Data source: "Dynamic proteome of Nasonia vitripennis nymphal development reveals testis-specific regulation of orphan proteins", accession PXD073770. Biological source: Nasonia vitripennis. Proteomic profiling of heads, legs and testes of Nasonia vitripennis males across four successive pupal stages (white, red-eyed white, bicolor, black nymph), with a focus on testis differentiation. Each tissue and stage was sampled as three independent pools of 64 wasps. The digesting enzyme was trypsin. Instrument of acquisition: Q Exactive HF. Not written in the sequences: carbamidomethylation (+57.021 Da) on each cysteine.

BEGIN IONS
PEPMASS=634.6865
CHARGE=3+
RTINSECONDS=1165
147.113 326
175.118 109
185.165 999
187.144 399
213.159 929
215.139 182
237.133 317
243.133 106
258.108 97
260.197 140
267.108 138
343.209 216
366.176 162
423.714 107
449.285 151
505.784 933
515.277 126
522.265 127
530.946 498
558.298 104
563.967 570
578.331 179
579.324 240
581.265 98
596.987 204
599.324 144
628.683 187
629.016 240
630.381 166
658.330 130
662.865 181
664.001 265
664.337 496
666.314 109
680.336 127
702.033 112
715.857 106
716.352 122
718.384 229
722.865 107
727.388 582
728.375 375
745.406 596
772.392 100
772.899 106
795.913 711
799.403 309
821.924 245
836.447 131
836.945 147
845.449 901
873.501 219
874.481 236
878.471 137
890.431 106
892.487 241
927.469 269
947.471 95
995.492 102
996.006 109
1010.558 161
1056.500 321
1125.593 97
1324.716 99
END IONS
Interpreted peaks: y1+ +K = 147.113 | y2+ +I = 260.197 | y5+ +IEQ = 630.381 | y6+ +D = 745.406 | y7+ +K = 873.501 | y8+ +H = 1010.558 | y8++ = 505.784 | y9+ +D = 1125.593 | y11+ +AK = 1324.716 | y11++ = 662.865 | y12++ +E = 727.388 | y13++ +H = 795.913 | y13+++ = 530.946 | y14++ +V = 845.449 | y14+++ = 563.967 | y15+++ +V = 596.987 | b2+ +LV = 213.159 | b4+ +VH = 449.285 | b5+ +E = 578.331 | b8+ +AKD = 892.487 | b9++ +H = 515.277 | b10++ +K = 579.324 | b14++ = 821.924 | b15++ +I = 878.471 | y6-NH3+ = 728.375 | y12-H2O++ = 718.384 | y14-H2O++ = 836.447 | b8-H2O+ = 874.481 | a2+ = 185.165 | parent-H2O+++ = 628.683 | parent-NH3+++ = 629.016 | internal IE-CO = 215.139 | internal VH = 237.133 | internal IE = 243.133 | internal EQ = 258.108 | internal HE = 267.108 | internal VHE = 366.176 | y14-H2O++ 13C = 836.945
Potential peptides:
- LVVHEAKDHKDIEQIK (prob. 99%)
PTMs: none
Chemical formula: C84H140N24O26
Theoretical neutral mass: 1901.0371 Da
Intensity explained: 73%
Cleavages seen: 12 of 15
Protein: T-complex protein 1 subunit theta (100116313, A0A7M7J578)
Protein's organism: Nasonia vitripennis
Precursor neutral mass: 1901.038 Da
Order not fixed by the main ion series: A6-K7, I12-Q14